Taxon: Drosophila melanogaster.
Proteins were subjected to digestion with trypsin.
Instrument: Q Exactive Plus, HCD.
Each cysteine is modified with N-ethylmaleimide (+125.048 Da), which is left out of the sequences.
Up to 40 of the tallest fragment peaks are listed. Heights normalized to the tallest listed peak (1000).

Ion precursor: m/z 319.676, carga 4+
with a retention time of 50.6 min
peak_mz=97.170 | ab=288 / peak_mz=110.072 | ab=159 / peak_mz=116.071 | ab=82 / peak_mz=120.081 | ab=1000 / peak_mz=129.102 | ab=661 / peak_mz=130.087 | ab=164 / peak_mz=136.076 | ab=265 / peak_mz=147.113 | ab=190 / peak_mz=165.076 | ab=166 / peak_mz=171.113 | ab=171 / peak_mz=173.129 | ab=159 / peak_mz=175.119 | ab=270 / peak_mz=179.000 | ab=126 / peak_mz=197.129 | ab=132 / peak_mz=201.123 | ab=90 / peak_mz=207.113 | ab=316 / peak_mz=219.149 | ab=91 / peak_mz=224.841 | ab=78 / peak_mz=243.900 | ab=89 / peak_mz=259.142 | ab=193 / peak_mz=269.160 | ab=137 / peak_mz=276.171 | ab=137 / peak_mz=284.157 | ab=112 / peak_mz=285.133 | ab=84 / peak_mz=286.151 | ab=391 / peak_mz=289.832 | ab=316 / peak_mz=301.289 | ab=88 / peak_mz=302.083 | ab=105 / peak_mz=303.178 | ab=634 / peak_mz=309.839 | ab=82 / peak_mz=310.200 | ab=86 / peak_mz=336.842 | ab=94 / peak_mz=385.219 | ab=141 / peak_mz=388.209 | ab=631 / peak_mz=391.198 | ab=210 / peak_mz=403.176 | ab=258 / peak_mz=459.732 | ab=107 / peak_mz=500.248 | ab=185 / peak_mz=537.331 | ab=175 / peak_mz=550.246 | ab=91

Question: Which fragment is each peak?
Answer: Imm-F = 120.081, y2 = 303.178, b6++ = 388.209, y2-NH3 = 286.151, y1 = 175.119, b3 = 391.198, b6+++ = 259.142, internal-DLRD = 500.248, internal-DLR = 385.219, b2 = 276.171

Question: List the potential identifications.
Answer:
1. FKDLRDPTQR 95%

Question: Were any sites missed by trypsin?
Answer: Missed cleavage count: 2; located after K2 and R5.

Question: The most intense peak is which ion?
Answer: m/z 120.081, ion Imm-F, the immonium ion of phenylalanine.

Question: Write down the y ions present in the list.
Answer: y1 and y2.